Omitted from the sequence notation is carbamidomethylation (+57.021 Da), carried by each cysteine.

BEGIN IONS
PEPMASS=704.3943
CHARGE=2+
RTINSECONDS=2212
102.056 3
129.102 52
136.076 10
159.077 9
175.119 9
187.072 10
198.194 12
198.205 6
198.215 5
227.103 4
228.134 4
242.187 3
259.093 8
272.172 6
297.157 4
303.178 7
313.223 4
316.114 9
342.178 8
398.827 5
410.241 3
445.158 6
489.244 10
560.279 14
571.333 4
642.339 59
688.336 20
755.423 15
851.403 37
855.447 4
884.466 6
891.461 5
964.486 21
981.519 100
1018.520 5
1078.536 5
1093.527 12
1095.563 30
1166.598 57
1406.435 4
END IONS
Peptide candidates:
1. IKANPEIPICPR, 98%
PTMs: only the fixed ones | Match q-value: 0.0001 | Neutral mass: 1406.774 Da
What each peak is: 175.12 [y(1) +R], 272.17 [y(2) +P], 642.34 [y(5) +PIC], 755.42 [y(6) +I], 884.47 [y(7) +E], 981.52 [y(8) +P], 1095.56 [y(9) +N], 1166.60 [y(10) +A], 242.19 [b(2) +IK], 313.22 [b(3) +A], 964.49 [y(8)-NH3], 1078.54 [y(9)-NH3], 410.24 [b(4)-NH3], 227.10 [int. PE], 102.06 [imm(E)]
Another precursor seems to contribute: DAEELYQAGEQR (2+, m/z 704.82): 187.07 [b(2)], 303.18 [y(2)], 316.11 [b(3)], 445.16 [b(4)], 489.24 [y(4)], 560.28 [y(5)], 688.34 [y(6)], 851.40 [y(7)], 1093.53 [y(9)]

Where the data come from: Sample origin: Schistosoma mansoni. The sample: material: esophageal fragment; time: adult, 45 days after mouse infection. Enzyme: trypsin.